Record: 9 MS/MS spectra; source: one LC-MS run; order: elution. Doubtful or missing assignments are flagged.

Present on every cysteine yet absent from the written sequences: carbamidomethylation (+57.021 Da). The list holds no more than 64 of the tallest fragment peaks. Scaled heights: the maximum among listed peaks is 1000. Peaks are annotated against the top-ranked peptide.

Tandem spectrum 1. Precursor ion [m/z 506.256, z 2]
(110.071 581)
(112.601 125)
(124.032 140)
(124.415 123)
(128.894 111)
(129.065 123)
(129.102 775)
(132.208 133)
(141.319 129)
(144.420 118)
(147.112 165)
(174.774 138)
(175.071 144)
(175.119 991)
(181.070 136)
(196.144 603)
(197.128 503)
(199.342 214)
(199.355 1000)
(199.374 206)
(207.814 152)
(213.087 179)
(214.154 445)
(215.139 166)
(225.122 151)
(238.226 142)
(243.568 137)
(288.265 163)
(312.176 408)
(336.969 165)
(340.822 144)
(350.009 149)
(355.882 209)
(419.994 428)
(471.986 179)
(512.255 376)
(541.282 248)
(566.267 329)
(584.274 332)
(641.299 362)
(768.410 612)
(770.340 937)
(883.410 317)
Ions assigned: none
Likeliest peptide: no peptide assigned

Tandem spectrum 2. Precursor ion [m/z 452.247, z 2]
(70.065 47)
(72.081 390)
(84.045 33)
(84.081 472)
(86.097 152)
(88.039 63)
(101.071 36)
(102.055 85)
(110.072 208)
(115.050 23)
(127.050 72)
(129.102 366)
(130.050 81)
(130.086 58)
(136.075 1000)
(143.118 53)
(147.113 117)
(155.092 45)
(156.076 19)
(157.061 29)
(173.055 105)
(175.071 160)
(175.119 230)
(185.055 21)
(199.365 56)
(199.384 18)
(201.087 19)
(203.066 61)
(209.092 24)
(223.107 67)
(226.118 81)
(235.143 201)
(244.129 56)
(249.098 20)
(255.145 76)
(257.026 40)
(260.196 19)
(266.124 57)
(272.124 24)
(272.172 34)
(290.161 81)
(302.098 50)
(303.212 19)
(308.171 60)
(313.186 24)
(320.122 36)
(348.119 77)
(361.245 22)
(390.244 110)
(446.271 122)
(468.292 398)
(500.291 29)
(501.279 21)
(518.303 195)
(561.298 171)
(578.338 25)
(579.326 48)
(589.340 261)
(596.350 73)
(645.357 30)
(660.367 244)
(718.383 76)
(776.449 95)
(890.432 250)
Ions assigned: 175.119 y1; 446.271 y4; 561.298 y5; 660.367 y6; 244.129 b2; 226.118 b2-H2O; 88.039 a1; 72.081 V immonium; 84.081 K-NH3 immonium; 86.097 L/I immonium
Likeliest peptide: DKVDSLAR
Confidence: 65%

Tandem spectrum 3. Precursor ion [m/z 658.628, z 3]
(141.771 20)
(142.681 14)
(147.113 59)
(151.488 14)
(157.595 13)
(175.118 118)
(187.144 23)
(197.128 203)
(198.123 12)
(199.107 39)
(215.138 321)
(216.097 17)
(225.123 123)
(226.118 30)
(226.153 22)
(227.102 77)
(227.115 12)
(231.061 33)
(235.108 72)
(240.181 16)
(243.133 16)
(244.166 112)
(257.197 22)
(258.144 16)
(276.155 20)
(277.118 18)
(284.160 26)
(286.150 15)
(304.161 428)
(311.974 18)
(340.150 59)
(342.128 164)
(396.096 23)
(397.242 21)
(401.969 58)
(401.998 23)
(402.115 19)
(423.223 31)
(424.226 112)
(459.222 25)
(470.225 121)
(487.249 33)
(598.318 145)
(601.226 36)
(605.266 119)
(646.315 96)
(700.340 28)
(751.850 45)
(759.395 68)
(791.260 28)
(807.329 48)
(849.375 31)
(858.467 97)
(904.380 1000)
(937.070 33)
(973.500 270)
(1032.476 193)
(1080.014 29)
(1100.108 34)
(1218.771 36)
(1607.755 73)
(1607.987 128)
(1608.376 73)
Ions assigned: 175.118 y1; 304.161 y2; 605.266 y4; 807.329 y6; 904.380 y7; 1032.476 y8; 243.133 b2; 286.150 y2-H2O; 225.123 b2-H2O; 340.150 b3-H2O; 215.138 a2; 199.107 int(PE-CO); 226.153 int(KP); 227.102 int(PE); 231.061 int(DD); 257.197 int(KK); 342.128 int(DPE); 470.225 int(PEDK); 598.318 int(PEDKK); 601.226 int(PSDWD)
Likeliest peptide: EIDDPEDKKPSDWDER
Confidence: 90%
Monoisotopic mass: 1972.8650 Da; Share of listed intensity explained: 59%; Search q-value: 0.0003; Order not fixed by the main ion series: E1-I2, D3-K8, S11-D12, W13-D14
Probable second peptide in the scan: GASKDVLNEVER, 2+, precursor 658.84. Ions: 216.097 b3; 459.222 b5; 646.315 y5; 759.395 y6; 858.467 y7; 973.500 y8

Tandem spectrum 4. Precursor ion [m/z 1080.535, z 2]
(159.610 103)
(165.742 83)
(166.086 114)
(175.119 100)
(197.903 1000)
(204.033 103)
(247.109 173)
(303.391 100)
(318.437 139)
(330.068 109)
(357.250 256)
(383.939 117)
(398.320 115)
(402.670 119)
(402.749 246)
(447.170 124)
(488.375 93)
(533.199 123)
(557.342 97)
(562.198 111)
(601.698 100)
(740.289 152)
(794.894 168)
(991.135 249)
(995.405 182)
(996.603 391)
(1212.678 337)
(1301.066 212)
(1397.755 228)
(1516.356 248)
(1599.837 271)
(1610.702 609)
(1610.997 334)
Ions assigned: 357.250 y3; 996.603 y9; 1212.678 y11; 1397.755 y13; 1599.837 y15; 247.109 b2
Likeliest peptide: VM[Oxidation]AENAMGQSEPLVTTQPIK
Confidence: 90%
Monoisotopic mass: 2159.0602 Da; Share of listed intensity explained: 24%; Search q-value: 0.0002; Order not fixed by the main ion series: V1-M2, A3-N5, A6-M7, G8-Q9, S10-E11, P12-Q17, P18-K20

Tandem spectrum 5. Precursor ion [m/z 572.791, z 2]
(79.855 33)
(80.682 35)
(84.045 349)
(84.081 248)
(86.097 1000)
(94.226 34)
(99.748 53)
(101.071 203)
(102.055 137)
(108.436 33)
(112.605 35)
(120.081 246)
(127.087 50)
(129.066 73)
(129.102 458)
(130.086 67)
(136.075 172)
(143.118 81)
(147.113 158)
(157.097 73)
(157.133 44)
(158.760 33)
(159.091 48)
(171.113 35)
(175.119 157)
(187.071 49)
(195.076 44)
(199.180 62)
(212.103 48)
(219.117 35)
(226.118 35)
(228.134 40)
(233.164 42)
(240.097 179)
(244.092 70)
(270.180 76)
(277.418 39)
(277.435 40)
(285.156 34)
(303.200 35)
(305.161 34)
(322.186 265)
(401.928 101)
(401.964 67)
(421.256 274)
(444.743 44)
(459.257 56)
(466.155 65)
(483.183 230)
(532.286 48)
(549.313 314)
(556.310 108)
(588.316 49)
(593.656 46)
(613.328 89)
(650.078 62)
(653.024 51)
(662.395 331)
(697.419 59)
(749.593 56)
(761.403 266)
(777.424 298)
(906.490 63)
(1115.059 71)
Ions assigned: 175.119 y1; 322.186 y2; 421.256 y3; 549.313 y4; 662.395 y5; 777.424 y6; 240.097 b2; 483.183 b4; 305.161 y2-NH3; 532.286 y4-NH3; 466.155 b4-NH3; 84.045 a1; 212.103 a2; 228.134 int(QV); 244.092 int(QD); 86.097 L/I immonium; 101.071 Q immonium; 120.081 F immonium
Likeliest peptide: [Gln->pyro-Glu]-QQQDLQVFR
Confidence: 99%
Monoisotopic mass: 1143.5673 Da; Share of listed intensity explained: 54%; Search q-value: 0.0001; Order not fixed by the main ion series: Q1-Q2
Probable second peptide in the scan: GVLLFGPPGTGK, 2+, precursor 571.83. Ions: 147.113 y1; 157.097 b2; 270.180 b3; 459.257 y5; 556.310 y6; 613.328 y7

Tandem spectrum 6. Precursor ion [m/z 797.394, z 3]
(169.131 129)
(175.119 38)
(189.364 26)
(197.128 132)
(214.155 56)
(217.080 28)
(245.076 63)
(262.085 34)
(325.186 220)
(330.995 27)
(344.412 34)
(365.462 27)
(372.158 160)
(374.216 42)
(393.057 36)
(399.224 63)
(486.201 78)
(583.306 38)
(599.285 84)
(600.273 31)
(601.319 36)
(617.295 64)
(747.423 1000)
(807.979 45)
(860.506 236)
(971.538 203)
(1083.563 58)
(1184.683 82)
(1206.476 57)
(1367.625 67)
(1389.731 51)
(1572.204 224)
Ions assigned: 747.423 y7; 374.216 y7++; 860.506 y8; 1184.683 y11; 617.295 b5; 1206.476 b10; 971.538 y9-NH3; 372.158 b3-H2O; 486.201 b4-H2O; 599.285 b5-H2O; 600.273 b5-NH3; 169.131 int(PV-CO); 197.128 int(PV); 217.080 int(DT); 245.076 int(ED); 262.085 int(M[Oxidation]N); 325.186 int(PVQ); 399.224 int(IPST); 601.319 int(PSTTTL)
Likeliest peptide: EIM[Oxidation]NLDTEDEPVQIPSTTTLK
Confidence: 60%

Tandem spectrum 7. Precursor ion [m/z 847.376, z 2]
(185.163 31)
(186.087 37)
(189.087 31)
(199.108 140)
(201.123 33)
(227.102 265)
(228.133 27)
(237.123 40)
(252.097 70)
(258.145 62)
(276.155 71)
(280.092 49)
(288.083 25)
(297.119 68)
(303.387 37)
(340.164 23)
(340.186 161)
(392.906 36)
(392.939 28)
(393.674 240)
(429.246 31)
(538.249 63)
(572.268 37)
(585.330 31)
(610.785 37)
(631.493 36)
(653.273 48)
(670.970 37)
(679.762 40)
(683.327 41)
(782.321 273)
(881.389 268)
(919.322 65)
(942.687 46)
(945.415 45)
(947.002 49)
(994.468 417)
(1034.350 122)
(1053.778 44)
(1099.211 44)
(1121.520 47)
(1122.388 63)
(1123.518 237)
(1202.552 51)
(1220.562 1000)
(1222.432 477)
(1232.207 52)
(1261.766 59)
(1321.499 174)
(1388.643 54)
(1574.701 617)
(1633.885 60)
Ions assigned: none
Likeliest peptide: unidentified
Part of the spectrum fits: TSDSKADDGDDDVPELVEDFDEK, 3+, precursor 847.69. Ions: 189.087 b2; 276.155 y2; 538.249 y4; 782.321 y6; 881.389 y7; 994.468 y8; 1123.518 y9; 1220.562 y10; 1222.432 b12; 1321.499 b13

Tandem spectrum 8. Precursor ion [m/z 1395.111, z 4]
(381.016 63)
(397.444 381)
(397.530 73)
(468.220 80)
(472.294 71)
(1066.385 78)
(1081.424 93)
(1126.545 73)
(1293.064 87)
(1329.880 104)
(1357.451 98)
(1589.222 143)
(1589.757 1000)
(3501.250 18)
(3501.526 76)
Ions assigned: none
Likeliest peptide: unassigned

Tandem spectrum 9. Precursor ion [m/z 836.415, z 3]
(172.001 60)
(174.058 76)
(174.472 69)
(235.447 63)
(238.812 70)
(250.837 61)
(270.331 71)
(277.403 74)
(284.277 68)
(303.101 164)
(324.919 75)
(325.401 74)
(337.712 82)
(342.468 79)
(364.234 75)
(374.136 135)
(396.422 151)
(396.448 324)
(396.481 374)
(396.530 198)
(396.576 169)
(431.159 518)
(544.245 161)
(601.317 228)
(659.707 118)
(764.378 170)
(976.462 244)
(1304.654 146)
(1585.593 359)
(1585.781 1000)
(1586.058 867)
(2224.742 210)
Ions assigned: 601.317 y5; 764.378 y6; 976.462 y8; 174.058 b1; 303.101 b2; 374.136 b3; 431.159 b4; 544.245 b5
Likeliest peptide: [Acetyl]-MEAGLLVSAQTLQFPDYPDIEK
Confidence: 90%
Monoisotopic mass: 2506.2301 Da; Share of listed intensity explained: 26%; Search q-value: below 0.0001; Order not fixed by the main ion series: L6-F14, P15-D16, P18-K22

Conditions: The sample material stems from Schistosoma mansoni. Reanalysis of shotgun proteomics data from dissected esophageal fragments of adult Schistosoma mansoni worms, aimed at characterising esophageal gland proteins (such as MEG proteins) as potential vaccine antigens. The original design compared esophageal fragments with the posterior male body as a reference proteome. Sample conditions: material: esophageal fragment of adult worm; time: adult, 45 days after mouse infection. Protein cleavage by trypsin. The instrument was Q Exactive HF.